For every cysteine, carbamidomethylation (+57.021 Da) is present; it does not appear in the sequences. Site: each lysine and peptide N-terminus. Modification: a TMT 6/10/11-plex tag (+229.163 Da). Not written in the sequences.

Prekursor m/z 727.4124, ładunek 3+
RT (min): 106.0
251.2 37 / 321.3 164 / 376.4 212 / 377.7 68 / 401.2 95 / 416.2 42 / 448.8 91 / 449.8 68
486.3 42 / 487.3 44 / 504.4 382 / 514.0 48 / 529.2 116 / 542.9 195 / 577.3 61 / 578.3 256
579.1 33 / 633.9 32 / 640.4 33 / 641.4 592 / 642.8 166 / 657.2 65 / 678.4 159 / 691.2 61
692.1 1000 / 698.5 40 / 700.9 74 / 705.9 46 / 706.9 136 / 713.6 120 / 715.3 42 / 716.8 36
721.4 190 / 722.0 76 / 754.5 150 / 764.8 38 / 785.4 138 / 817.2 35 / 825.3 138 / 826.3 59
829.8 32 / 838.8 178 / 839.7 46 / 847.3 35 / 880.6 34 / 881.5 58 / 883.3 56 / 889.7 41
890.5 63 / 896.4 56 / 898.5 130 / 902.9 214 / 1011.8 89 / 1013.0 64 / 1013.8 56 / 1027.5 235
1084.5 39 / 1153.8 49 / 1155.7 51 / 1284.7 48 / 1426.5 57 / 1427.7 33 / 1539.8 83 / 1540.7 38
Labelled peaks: 376.4 -> y1 +K; 504.4 -> y2 +Q; 641.4 -> y3 +H; 321.3 -> y3²⁺; 754.5 -> y4 +L; 377.7 -> y4²⁺; 825.3 -> y5 +A; 896.4 -> y6 +A; 448.8 -> y6²⁺; 1153.8 -> y9 +GAE; 577.3 -> y9²⁺; 698.5 -> y11²⁺ +IE; 883.3 -> y14²⁺ +IQQ; 416.2 -> b1 +W; 529.2 -> b2 +I; 657.2 -> b3 +Q; 785.4 -> b4 +Q; 898.5 -> b5 +I; 1027.5 -> b6 +E; 1084.5 -> b7 +G; 542.9 -> b7²⁺; 1155.7 -> b8 +A; 578.3 -> b8²⁺; 1284.7 -> b9 +E; 642.8 -> b9²⁺; 678.4 -> b10²⁺ +A; 1539.8 -> b12 +AL; 838.8 -> b13²⁺ +H; 902.9 -> b14²⁺ +Q; 486.3 -> y2-H2O; 487.3 -> y2-NH3; 640.4 -> b3-NH3; 881.5 -> b5-NH3; 721.4 -> precursor-H2O³⁺; 1540.7 -> b12 isotope
First choice: WIQQIEGAEAALHQK (confidence 0.99)
Elemental formula: C93[13C]8H160N24[15N]2O27; Calculated mass: 2179.2155 Da; Mass error: -0.1 ppm; Intensity explained: 64%; Cleavages seen: 14 of 14; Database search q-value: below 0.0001; Protein match: Janus kinase and microtubule interacting protein 2 (Jakmip2, D3YXK0); Position in protein: 666-680; Taxon: Mus musculus

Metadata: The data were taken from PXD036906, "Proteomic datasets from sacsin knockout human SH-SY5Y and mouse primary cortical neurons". This one is from Mus musculus. The protease used was trypsin. Fragmented by CID. Fragment m/z values are accurate only to about 0.5.